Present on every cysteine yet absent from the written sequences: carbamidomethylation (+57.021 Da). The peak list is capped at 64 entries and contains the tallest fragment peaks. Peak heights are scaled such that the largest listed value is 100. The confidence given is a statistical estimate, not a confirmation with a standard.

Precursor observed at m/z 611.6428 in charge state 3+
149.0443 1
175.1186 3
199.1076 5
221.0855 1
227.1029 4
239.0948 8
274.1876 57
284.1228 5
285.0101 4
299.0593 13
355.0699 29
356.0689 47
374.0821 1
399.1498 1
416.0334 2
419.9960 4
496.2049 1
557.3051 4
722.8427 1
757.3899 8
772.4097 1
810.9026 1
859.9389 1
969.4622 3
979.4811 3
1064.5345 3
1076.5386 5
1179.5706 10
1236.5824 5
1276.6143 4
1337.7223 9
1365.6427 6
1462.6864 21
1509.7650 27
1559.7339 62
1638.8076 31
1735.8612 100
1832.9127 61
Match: PPEGDVIRPDAEPADVR (99%)
Mods: none
Molecular formula: C78H125N23O28
Backbone bonds with an ion: 9 of 16
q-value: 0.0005
Protein: Ras-related protein Rab-11A (LOC113496854, A0A7E5VUJ8)
Peptide ends: one end was not made by the enzyme
Matched peaks: {"175.1186": "y1", "199.1076": "internal-PE-CO", "227.1029": "internal-PE", "274.1876": "y2", "284.1228": "internal-PEG", "399.1498": "internal-PEGD", "496.2049": "b5", "557.3051": "y5", "757.3899": "y7", "810.9026": "y15-H2O^2+", "969.4622": "y9", "1076.5386": "b10", "1276.6143": "b12", "1337.7223": "y12", "1509.7650": "y14", "1559.7339": "b15", "1638.8076": "y15", "1735.8612": "y16", "1832.9127": "prec"}

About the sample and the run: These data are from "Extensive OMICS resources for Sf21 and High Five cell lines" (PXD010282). Species in the dataset: Spodoptera frugiperda and Trichoplusia ni. Sample conditions: strain: High Five; material: cells; extract: tryptic peptides, high pH reversed-phase prefractionated; method: MaxQuant Andromeda peak list, HCD FTMS. The sample was digested using trypsin. The software merged each recognised isotope cluster into one peak at charge 1.